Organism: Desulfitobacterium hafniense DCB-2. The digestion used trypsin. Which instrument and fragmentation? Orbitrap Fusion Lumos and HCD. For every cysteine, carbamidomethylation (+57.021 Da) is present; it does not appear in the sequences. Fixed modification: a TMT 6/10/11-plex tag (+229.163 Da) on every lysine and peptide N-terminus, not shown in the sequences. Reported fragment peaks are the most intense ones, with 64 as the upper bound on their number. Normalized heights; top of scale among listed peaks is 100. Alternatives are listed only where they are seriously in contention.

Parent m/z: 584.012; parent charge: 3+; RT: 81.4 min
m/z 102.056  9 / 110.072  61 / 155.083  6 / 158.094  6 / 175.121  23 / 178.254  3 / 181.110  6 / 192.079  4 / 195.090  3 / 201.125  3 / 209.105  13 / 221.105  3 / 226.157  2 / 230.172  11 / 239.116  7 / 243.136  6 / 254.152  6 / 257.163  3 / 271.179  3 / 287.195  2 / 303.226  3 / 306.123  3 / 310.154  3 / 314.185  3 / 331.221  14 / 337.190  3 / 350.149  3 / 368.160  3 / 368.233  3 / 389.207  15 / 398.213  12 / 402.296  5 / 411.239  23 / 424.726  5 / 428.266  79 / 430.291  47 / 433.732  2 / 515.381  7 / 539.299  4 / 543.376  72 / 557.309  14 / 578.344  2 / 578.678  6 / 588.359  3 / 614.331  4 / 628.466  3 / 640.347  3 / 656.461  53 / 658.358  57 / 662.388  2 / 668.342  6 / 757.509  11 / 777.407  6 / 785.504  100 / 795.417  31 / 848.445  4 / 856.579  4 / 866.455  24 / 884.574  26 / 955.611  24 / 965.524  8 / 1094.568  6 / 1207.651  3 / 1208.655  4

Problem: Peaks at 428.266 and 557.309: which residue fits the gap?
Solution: A difference of 129.043 is observed; it matches glutamate (E), residue mass 129.043.

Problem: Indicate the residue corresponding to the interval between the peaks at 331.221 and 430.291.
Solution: Subtraction gives 99.070, which matches the residue mass of valine (V) (99.068).

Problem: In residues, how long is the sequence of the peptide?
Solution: Length: 14 residues.

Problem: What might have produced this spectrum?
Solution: {"TVILEVAHTEPGVR": "99%"}

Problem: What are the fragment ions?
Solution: 175.121 -> y1, 428.266 -> y4, 557.309 -> y5, 658.358 -> y6, 795.417 -> y7, 398.213 -> y7(2+), 866.455 -> y8, 433.732 -> y8(2+), 965.524 -> y9, 1094.568 -> y10, 1207.651 -> y11, 331.221 -> b1, 430.291 -> b2, 543.376 -> b3, 656.461 -> b4, 785.504 -> b5, 884.574 -> b6, 955.611 -> b7, 158.094 -> y1-NH3, 257.163 -> y2-NH3, 314.185 -> y3-NH3, 411.239 -> y4-NH3, 539.299 -> y5-H2O, 640.347 -> y6-H2O, 777.407 -> y7-H2O, 389.207 -> y7-H2O(2+), 848.445 -> y8-H2O, 424.726 -> y8-H2O(2+), 588.359 -> b9-H2O(2+), 303.226 -> a1, 402.296 -> a2, 515.381 -> a3, 628.466 -> a4, 757.509 -> a5, 856.579 -> a6, 155.083 -> internal PG, 181.110 -> internal AH-CO, 209.105 -> internal AH, 221.105 -> internal HT-H2O, 239.116 -> internal HT, 243.136 -> internal LE, 254.152 -> internal PGV, 310.154 -> internal AHT, 350.149 -> internal HTE-H2O, 368.160 -> internal HTE, 102.056 -> E immonium, 110.072 -> H immonium, 230.172 -> whole tag, 1208.655 -> y11+i

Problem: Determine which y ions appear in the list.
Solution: y1, y4, y5, y6, y7, y8, y9, y10 and y11.

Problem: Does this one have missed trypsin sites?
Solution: Count: 0.